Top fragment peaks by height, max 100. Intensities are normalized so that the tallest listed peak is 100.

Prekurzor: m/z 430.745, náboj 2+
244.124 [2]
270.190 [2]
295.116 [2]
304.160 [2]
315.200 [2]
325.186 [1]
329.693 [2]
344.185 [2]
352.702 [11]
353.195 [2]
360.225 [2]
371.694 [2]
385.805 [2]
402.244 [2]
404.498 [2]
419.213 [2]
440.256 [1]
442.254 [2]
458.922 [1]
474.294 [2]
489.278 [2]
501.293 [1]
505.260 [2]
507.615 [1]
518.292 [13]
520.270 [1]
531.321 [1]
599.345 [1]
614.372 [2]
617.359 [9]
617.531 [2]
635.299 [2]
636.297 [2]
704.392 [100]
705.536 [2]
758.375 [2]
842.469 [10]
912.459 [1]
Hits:
1. GVSVK(+86.04)ER [fairly confident]
Mods: hydroxyisobutyrylation on K5; Elemental formula: C36H65N11O13; Intensity explained: 71%; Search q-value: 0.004; Protein match: Succinate-semialdehyde dehydrogenase, mitochondrial (Aldh5a1, Q8BWF0); Organism: Mus musculus; Order not shown by the fragments: G1-V2, E6-R7
Fragment annotation: 304.160 -> y2, 518.292 -> y3, 617.359 -> y4, 704.392 -> y5, 352.702 -> y5 2+, 244.124 -> b3, 599.345 -> y4-H2O, 344.185 -> y5-NH3 2+, 325.186 -> b4-H2O

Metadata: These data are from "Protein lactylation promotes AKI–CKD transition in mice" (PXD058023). The sample derives from Mus musculus. Sample details: material: kidney. Protease used: trypsin. Mass spectrometer: timsTOF Pro. Multiply charged fragments may be listed at their singly charged m/z, since the data were charge-deconvoluted.